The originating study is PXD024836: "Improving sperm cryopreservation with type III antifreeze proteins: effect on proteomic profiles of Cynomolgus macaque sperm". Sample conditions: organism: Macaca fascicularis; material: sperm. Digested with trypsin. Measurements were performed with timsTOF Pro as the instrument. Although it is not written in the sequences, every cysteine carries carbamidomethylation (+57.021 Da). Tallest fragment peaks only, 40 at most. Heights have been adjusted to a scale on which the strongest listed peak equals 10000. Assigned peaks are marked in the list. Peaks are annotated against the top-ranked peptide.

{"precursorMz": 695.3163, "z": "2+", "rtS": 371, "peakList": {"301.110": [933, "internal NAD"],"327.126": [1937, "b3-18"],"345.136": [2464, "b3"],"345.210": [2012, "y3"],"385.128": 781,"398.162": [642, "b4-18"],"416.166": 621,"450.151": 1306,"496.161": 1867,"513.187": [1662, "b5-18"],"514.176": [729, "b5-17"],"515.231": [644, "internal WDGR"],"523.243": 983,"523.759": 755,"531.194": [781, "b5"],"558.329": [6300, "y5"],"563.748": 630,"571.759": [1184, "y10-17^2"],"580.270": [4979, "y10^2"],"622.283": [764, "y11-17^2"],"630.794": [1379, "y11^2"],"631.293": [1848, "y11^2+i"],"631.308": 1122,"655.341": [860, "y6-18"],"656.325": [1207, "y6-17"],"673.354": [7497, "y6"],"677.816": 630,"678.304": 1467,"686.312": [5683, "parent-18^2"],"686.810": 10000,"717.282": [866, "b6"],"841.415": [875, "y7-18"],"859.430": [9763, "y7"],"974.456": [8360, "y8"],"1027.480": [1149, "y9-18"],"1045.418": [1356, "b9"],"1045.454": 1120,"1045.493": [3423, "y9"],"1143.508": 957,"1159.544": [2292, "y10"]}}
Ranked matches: {"ETNADWDGRPTK": "near certain"}
Share of listed intensity explained: 76%
Bond coverage: 8 of 11
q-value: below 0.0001